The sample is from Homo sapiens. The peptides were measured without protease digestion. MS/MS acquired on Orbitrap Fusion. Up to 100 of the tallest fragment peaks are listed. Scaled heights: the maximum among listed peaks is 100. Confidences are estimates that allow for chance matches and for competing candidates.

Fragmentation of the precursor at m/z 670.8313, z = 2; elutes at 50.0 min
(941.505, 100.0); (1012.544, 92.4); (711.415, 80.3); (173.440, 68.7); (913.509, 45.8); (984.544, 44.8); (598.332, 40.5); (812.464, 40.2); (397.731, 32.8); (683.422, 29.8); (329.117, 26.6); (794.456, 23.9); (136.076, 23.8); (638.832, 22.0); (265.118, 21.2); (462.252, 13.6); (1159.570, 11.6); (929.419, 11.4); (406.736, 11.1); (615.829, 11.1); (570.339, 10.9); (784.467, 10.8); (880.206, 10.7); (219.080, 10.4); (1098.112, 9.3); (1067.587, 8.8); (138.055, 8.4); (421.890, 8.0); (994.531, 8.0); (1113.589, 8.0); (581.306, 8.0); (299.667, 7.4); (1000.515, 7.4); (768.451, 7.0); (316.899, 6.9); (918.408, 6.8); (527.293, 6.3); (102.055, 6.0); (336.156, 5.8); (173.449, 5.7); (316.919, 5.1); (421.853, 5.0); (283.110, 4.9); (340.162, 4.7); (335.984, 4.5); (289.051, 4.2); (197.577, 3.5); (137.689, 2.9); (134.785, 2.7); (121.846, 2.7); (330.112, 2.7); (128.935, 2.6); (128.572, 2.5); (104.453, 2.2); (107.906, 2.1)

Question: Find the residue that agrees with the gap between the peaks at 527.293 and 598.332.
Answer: The separation is 71.039, consistent with alanine (A) at residue mass 71.037.

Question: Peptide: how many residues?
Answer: 11 amino acid residues.

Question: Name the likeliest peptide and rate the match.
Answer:
* RELQALTEAM[+15.9949]Y | almost certain, 99%

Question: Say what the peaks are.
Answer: b8 at 941.505 | b9 at 1012.544 | b6 at 711.415 | a8 at 913.509 | a9 at 984.544 | b5 at 598.332 | b7 at 812.464 | b7-H2O 2+ at 397.731 | a6 at 683.422 | y2 at 329.117 | b7-H2O at 794.456 | Y immonium at 136.076 | parent-CH4SO 2+ at 638.832 | y2-CH4SO at 265.118 | b8-H2O 2+ at 462.252 | b10 at 1159.570 | b7 2+ at 406.736 | a5 at 570.339 | a7 at 784.467 | int AM[+15.9949] at 219.080 | b9-H2O at 994.531 | b5-NH3 at 581.306 | b5 2+ at 299.667 | b4 at 527.293 | E immonium at 102.055 | y3-CH4SO at 336.156

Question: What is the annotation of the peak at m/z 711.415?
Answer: That's b6 at m/z 711.415, in other words the first 6 residues (RELQAL), charge 1+.

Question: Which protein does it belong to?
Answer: Prostacyclin synthase (PTGIS, Q16647), residues 131 to 141.

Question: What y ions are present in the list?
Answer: y2.